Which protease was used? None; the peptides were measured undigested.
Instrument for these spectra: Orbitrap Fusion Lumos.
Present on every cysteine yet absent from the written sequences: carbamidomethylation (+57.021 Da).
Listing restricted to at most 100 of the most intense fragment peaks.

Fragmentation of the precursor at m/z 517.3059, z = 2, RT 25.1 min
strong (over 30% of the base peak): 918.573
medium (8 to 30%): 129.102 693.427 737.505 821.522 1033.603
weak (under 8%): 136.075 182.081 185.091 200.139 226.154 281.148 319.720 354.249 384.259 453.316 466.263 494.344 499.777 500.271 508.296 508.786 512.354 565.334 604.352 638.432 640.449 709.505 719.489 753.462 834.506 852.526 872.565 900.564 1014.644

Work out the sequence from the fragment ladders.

The precursor sits at m/z 517.3059 with charge 2+, so the neutral mass is 1032.597 Da.

y series, read from the C-terminus, starting from water plus a proton (19.018):
y1 182.081: +163.063 = Y
y2 281.148: +99.067 = V
y4 466.263: +185.115 = a gap (could be G + K, in either order)
y5 565.334: +99.071 = V
y6 693.427: +128.093 = K
y7 821.522: +128.095 = K
y8 918.573: +97.051 = P
Remainder from the last y ion to MH+: 115.03 = D

b ladder, read from the N-terminal end, beginning with a proton (1.007):
b(n) 753.462: +752.455 = unidentified residues
b(n) 852.526: +99.064 = V
What remains between the final b ion and the whole peptide (MH+, less water)? 163.07 = Y

These singly charged ions give only part of the sequence: DPKKV{185.115}VY.

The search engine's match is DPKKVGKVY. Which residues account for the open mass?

GK accounts for the 185.115 gap (calc. 185.116).
Peptide mass: 1032.597 Da (calculated).

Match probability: 0.99
Matched peaks:
136.075: Y immonium
182.081: y1
185.091: a2
226.154: internal PK
281.148: y2
354.249: internal PKK
384.259: internal VGKV
453.316: internal PKKV
466.263: y4
508.296: precursor-H2O++
508.786: precursor-NH3++
565.334: y5
638.432: internal PKKVGK
693.427: y6
753.462: b7
821.522: y7
852.526: b8
918.573: y8
1033.603: precursor